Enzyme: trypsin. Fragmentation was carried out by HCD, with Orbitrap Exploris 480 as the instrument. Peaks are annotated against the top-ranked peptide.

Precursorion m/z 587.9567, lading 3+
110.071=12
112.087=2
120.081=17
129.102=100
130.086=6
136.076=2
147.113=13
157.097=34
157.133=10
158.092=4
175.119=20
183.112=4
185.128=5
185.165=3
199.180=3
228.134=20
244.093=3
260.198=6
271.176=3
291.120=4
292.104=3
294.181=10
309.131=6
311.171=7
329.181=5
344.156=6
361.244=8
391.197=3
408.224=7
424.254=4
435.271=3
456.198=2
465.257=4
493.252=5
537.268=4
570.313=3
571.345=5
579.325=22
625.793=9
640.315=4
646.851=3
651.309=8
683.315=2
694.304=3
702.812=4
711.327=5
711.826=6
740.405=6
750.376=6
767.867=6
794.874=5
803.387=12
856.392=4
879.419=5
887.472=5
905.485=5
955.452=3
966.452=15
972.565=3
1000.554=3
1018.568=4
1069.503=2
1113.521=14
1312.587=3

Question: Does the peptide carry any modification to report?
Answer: No.

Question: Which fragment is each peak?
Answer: 147.113 y1 +K | 294.181 y2 +F | 408.224 y3 +N | 537.268 y4 +E | 651.309 y5 +N | 750.376 y6 +V | 879.419 y7 +E | 966.452 y8 +S | 1113.521 y9 +F | 625.793 y10++ +H | 711.327 y12++ +GN | 767.867 y13++ +L | 803.387 y14++ +A | 157.097 b2 +GV | 228.134 b3 +A | 130.086 y1-NH3 | 391.197 y3-NH3 | 702.812 y12-NH3++ | 794.874 y14-NH3++ | 129.102 a2 | 157.133 internal AL-CO | 185.128 internal AL | 244.093 internal NE | 309.131 internal GNH | 456.198 internal GNHF | 110.071 imm(H) | 120.081 imm(F) | 711.826 y12++ isotope

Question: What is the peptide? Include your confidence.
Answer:
1. GVALGNHFSEVNENFK | confident

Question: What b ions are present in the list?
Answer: b2 and b3.

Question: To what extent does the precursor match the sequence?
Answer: The calculated m/z is 587.9567, so the error is 0.0 ppm.